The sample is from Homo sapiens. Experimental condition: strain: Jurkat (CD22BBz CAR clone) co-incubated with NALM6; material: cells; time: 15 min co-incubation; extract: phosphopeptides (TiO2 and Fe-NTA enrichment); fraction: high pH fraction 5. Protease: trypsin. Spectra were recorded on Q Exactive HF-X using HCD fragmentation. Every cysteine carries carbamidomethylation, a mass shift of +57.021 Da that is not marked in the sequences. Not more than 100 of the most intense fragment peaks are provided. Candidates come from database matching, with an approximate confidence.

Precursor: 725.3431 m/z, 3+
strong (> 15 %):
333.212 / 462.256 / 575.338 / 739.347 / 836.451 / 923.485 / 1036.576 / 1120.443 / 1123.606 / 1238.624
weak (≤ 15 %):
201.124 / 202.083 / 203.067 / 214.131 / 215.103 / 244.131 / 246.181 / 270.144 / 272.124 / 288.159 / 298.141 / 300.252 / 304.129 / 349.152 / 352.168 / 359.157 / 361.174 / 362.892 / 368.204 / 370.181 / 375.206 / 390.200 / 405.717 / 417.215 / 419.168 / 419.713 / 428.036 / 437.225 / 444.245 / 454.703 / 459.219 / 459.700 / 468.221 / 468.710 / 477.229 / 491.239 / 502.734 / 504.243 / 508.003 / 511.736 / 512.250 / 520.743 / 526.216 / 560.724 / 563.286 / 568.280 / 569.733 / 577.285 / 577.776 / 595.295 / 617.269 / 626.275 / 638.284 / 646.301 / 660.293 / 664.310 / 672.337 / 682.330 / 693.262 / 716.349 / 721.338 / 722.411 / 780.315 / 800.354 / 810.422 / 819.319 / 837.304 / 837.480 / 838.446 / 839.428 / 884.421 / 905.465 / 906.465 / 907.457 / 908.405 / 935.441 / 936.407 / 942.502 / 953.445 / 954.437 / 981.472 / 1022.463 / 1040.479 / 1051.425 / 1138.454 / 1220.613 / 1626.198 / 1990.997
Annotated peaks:
mz,ion
246.18,y2 +VK
333.21,y3 +S
462.26,y4 +E
575.34,y5 +I
722.41,y6 +F
836.45,y7 +N
923.49,y8 +S
1036.58,y9 +L
1123.61,y10 +S
1238.62,y11 +D
214.13,b2 +GR
368.20,b4 +PG
693.26,b7 +S[+79.9663]GT
780.32,b8 +S
419.17,b9 2+ +G
936.41,b10 +V
468.71,b10 2+
1051.43,b11 +D
526.22,b11 2+
1138.45,b12 +S
569.73,b12 2+
626.28,b13 2+ +L
800.35,b16 2+ +SNF
444.25,y4-H2O
905.47,y8-H2O
906.47,y8-NH3
1220.61,y11-H2O
437.23,b5-H3PO4
595.30,b7-H3PO4
682.33,b8-H3PO4
739.35,b9-H3PO4
819.32,b9-H2O
370.18,b9-H3PO4 2+
419.71,b10-H3PO4 2+
459.70,b10-H2O 2+
953.45,b11-H3PO4
477.23,b11-H3PO4 2+
1040.48,b12-H3PO4
1120.44,b12-H2O
520.74,b12-H3PO4 2+
560.72,b12-H2O 2+
577.29,b13-H3PO4 2+
617.27,b13-H2O 2+
908.41,a10
201.12,int. SL
202.08,int. SN
203.07,int. DS
215.10,int. VD
244.13,int. SGV
270.14,int. SLS-H2O
272.12,int. GVD
288.16,int. SLS
349.15,int. SNF
359.16,int. SGVD
375.21,int. NFI
504.24,int. NFIE
First choice: GRPGS[+79.9663]GTSGVDSLSNFIESVK, 0.65; alternatively GRPGSGT[+79.9663]SGVDSLSNFIESVK, 0.25; alternatively GRPGSGTS[+79.9663]GVDSLSNFIESVK, 0.05
Too few site-determining ions to place the modification firmly.
From protein: RNA-binding protein 12B (RBM12B, Q8IXT5) | Position in protein: 94-114 | Species: Homo sapiens | Observed mass: 2173.007 Da